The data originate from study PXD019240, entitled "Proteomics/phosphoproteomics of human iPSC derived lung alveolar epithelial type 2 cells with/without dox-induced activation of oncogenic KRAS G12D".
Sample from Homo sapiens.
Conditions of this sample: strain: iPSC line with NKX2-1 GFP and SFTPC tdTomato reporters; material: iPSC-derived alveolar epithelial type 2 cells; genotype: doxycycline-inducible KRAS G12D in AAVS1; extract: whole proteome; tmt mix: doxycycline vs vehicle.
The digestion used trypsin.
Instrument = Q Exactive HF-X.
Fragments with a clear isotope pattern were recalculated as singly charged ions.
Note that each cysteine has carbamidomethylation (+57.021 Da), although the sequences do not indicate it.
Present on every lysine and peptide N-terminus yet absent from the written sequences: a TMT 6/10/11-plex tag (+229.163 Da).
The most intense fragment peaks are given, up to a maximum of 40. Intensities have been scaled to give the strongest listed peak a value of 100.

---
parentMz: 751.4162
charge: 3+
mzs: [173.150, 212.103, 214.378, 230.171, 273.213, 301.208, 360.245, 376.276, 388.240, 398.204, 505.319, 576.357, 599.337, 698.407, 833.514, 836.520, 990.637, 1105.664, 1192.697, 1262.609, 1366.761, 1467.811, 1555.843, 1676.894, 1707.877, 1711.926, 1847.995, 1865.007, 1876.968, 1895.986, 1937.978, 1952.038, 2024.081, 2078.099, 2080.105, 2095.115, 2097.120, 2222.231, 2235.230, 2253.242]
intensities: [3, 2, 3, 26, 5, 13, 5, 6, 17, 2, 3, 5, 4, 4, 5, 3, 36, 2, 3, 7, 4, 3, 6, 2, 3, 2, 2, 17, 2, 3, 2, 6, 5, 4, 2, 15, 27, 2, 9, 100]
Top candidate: ASPGGVSTSSSDGKAEK
Estimated confidence: confident
Not ruled out: nothing close
PTMs: only the fixed ones | Calculated mass: 2251.2264 Da | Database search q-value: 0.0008 | Neutral mass: 2251.227 Da
Peak labels:
- int(PGG), 212.103
- cleaved tag, 230.171
- a1, 273.213
- b1, 301.208
- a2, 360.245
- y1, 376.276
- b2, 388.240
- int(PGGVS), 398.204
- y2, 505.319
- y3, 576.357
- b5, 599.337
- b6, 698.407
- y5, 990.637
- y6, 1105.664
- y7, 1192.697
- b12, 1262.609
- y9, 1366.761
- y10, 1467.811
- b14, 1676.894
- y15-NH3, 1847.995
- y15, 1865.007
- b16, 1876.968
- y16, 1952.038